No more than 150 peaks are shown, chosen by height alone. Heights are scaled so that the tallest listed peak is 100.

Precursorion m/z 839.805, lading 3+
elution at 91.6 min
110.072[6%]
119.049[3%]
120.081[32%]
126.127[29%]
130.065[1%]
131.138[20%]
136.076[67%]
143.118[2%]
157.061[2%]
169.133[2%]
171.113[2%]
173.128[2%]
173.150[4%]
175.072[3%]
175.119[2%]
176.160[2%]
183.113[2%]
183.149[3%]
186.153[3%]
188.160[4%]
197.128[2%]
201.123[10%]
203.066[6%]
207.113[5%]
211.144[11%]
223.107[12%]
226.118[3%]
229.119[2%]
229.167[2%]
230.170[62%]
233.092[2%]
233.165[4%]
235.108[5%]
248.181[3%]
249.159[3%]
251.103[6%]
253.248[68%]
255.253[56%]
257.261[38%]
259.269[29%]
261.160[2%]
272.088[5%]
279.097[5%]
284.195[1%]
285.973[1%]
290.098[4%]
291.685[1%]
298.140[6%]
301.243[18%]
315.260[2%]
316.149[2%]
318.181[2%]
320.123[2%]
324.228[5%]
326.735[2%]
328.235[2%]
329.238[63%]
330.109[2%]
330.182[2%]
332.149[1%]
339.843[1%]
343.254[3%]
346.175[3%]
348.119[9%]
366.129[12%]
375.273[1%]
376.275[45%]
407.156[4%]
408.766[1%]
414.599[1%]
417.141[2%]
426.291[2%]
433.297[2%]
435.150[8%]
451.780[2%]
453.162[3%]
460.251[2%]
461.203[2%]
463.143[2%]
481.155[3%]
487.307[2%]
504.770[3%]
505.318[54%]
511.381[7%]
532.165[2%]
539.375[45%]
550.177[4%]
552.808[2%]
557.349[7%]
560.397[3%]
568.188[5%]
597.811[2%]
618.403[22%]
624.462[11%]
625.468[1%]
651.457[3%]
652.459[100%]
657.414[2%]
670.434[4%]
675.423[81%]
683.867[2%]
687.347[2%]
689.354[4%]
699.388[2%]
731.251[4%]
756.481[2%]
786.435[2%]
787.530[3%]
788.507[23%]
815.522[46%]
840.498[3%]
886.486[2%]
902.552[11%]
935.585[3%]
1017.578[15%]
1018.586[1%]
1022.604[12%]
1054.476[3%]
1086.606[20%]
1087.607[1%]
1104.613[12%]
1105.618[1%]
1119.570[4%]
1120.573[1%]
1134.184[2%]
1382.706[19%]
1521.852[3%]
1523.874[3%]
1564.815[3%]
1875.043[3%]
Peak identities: 120.081: F immonium, 126.127: reporter ion, 131.138: reporter ion, 136.076: Y immonium, 143.118: int. LG-CO, 171.113: int. LG, 173.128: int. IS-CO, 175.072: int. SD-CO, 183.113: int. IS-H2O, 183.149: int. PL-CO, 201.123: int. IS, 203.066: int. SD, 207.113: int. SF-CO, 211.144: int. PL, 223.107: int. YS-CO, 229.119: int. DI, 230.170: tag ion, 233.092: int. YS-H2O, 233.165: int. FL-CO, 235.108: int. SF, 251.103: int. YS, 261.160: int. FL, 272.088: int. SDS-H2O, 279.097: int. YD, 284.195: int. LGI, 290.098: int. SDS, 298.140: int. DIS-H2O, 301.243: a1, 316.149: int. DIS, 318.181: int. FLG, 324.228: int. PLI, 329.238: b1, 348.119: int. YSD-H2O, 366.129: int. YSD, 376.275: y1, 426.291: b2, 453.162: int. YSDS, 481.155: int. DSYD, 487.307: y2-H2O, 505.318: y2, 511.381: a3, 539.375: b3, 618.403: y3, 624.462: a4, 625.468: a4 M+1, 652.459: b4, 657.414: y4-H2O, 675.423: y4, 689.354: int. PLIYSD, 787.530: a5, 788.507: y5, 815.522: b5, 902.552: b6, 1017.578: b7, 1018.586: b7 M+1, 1022.604: y7, 1086.606: b8-H2O, 1087.607: b8-H2O M+1, 1104.613: b8, 1105.618: b8 M+1, 1382.706: b10, 1564.815: b12-H2O
Rank 1: [TMT6plex]-VPLIYSDSYDISFLGIEK[TMT6plex] [confident, 99%]
Chemical formula: C113[13C]8H187N21[15N]2O34; Theoretical neutral mass: 2516.3820 Da; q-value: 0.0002; Protein: histone deacetylase (KIW84_060565, A0A9D4W001); Location: 33-50; Taxon: Pisum sativum; Observed mass: 2516.393 Da; Residues whose order the peaks leave open: Y9-D10, S12-F13

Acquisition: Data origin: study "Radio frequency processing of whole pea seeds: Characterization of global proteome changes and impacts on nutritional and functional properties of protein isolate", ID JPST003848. The sample was sourced from Lathyrus oleraceus subsp. oleraceus. Sample conditions: material: seed protein isolate. Proteins were digested with trypsin. Measured on Q Exactive.